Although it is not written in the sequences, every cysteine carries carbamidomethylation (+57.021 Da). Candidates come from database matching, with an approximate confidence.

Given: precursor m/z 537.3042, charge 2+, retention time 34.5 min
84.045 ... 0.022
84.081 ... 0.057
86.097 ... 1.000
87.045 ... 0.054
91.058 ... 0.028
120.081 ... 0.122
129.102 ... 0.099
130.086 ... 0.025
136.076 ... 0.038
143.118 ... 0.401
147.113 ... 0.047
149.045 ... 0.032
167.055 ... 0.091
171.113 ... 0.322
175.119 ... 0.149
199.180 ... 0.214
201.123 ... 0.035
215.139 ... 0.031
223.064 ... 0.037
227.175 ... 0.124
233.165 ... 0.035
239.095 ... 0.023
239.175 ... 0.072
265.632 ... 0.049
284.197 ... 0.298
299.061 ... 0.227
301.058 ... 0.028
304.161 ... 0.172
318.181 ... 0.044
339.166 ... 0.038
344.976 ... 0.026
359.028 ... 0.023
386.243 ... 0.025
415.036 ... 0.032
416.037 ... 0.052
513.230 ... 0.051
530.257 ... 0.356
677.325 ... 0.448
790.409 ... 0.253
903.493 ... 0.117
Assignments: 175.119: y(1) +R; 304.161: y(2) +E; 530.257: y(4) +PE; 265.632: y(4)++; 677.325: y(5) +F; 339.166: y(5)++; 790.409: y(6) +L; 903.493: y(7) +L; 171.113: b(2) +GI; 284.197: b(3) +L; 513.230: y(4)-NH3; 143.118: a(2); 199.180: int(IL-CO); 227.175: int(IL); 84.045: immonium E-H2O; 86.097: immonium L/I; 120.081: immonium F
Candidate sequences:
#1 GILLFPEER, probability 99%
Modified residues: none | Molecular formula: C50H80N12O14 | Precursor mass error: +2.0 ppm | Intensity explained: 78% | Bond coverage: 6 of 8 | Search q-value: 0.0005 | Protein match: CRISPR-associated exonuclease Cas4 (Cthe_2298, A3DHS1) | Order taken from the database: G1-I2, P6-E7

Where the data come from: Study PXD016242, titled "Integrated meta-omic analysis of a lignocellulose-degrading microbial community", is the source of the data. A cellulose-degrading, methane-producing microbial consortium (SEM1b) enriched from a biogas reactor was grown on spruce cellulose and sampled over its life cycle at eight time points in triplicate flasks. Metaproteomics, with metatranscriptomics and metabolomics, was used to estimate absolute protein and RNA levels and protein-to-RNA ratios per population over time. Cleaved with trypsin. Fragmentation: HCD; instrument: Q Exactive.